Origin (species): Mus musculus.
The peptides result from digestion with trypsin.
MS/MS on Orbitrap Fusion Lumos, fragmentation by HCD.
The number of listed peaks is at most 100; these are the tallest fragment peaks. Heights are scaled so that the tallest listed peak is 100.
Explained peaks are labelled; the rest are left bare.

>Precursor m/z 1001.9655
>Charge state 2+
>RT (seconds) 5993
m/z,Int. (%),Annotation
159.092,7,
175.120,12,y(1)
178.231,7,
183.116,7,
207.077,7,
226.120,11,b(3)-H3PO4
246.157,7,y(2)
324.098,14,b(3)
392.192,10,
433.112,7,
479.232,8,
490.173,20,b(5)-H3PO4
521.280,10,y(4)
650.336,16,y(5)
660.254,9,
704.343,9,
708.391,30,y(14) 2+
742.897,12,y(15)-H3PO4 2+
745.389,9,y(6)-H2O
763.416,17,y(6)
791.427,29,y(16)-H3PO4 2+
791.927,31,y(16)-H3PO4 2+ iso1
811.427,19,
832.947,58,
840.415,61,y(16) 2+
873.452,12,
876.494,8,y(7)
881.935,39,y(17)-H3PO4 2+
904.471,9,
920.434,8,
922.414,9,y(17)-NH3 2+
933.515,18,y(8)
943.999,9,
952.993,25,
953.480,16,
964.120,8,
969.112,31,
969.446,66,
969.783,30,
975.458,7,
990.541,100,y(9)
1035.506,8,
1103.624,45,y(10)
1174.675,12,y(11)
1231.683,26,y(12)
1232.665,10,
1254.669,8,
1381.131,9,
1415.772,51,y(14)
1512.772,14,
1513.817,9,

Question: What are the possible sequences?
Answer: AAT[Phospho]PS[Phospho]PSGAIGGLLEQFAR (near certain)